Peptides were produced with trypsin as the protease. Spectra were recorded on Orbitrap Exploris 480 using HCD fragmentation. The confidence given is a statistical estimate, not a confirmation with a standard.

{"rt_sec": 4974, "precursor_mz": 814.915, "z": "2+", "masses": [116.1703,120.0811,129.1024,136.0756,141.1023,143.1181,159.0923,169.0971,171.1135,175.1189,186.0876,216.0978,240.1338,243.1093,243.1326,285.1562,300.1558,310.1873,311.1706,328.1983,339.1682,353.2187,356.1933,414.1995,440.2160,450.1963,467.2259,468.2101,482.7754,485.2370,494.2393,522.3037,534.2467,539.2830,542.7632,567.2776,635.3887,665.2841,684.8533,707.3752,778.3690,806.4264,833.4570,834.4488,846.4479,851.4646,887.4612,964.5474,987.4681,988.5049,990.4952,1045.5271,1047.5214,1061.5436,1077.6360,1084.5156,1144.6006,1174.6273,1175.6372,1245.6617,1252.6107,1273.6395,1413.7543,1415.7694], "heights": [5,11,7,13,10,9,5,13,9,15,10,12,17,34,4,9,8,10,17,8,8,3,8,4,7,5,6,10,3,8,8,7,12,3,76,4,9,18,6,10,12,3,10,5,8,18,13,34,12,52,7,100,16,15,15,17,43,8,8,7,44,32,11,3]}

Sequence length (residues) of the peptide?
16 residues.

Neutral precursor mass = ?
1627.815 Da, calculated as (m/z − 1.00728) × 2.

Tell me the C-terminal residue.
Arginine, written R.

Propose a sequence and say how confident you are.
ANGLEVGPILMGMGNR, probability 99%

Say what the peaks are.
mz,ion
1045.5271,y10
988.5049,y9
1144.6006,y11
243.1093,b3
964.5474,b10
1273.6395,y12
851.4646,b9
665.2841,y6
175.1189,y1
534.2467,y5
778.3690,y7
833.4570,b9-H2O
468.2101,b5-NH3
186.0876,b2
285.1562,int NGL
143.1181,int GL-CO
171.1135,int GL
356.1933,b4
300.1558,int GLE
328.1983,a4
339.1682,b4-NH3
485.2370,b5
684.8533,y13-H2O^2
467.2259,b5-H2O
243.1326,int LE
567.2776,b6-NH3
414.1995,int NGLE
Probable co-eluting peptide: ITHVALSELIIPAPPGQEAQAMR, charge 3, m/z 814.78; its peaks: b5 522.3037, b6 635.3887, y9 987.4681, b10 1077.6360, y10 1084.5156, y12 1252.6107